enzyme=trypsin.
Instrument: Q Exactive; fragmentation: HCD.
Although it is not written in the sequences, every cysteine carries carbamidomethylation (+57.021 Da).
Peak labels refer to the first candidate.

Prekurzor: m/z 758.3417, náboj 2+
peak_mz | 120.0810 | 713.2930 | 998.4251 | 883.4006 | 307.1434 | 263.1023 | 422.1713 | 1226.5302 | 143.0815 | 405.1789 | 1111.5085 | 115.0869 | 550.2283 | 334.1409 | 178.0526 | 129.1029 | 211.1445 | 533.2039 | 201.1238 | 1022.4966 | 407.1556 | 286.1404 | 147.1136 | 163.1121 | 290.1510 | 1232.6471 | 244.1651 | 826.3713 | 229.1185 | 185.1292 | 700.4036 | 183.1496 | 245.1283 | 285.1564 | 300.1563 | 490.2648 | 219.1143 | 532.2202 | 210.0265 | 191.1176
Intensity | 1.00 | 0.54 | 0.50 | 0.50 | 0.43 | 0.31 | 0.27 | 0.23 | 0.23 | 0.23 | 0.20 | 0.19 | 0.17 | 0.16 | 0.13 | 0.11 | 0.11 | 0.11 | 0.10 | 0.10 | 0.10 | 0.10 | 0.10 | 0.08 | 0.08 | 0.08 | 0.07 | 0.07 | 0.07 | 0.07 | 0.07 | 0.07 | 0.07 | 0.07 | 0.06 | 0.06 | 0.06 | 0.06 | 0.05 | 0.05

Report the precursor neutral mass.
Evaluating 2 × (m/z − 1.00728) gives 1514.669 Da.

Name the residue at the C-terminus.
Lysine, i.e. K.

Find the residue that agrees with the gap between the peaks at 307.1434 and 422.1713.
The spacing of 115.0279 matches aspartate (D), whose residue mass is 115.0269.

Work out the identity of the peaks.
147.1136 y1 +K | 307.1434 y2 +C | 422.1713 y3 +D | 550.2283 y4 +Q | 713.2930 y5 +Y | 826.3713 y6 +I | 883.4006 y7 +G | 998.4251 y8 +D | 1111.5085 y9 +L | 1226.5302 y10 +D | 143.0815 b2 +AA | 290.1510 b3 +F | 405.1789 b4 +D | 129.1029 y1-H2O | 532.2202 y4-H2O | 533.2039 y4-NH3 | 115.0869 a2 | 191.1176 internal AF-CO | 201.1238 internal DL-CO | 219.1143 internal AF | 229.1185 internal DL | 263.1023 internal FD | 286.1404 internal LDG | 334.1409 internal AFD | 407.1556 internal YQD | 120.0810 imm(F)

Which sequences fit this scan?
AAFDLDGIYQDCK (confidence 0.99)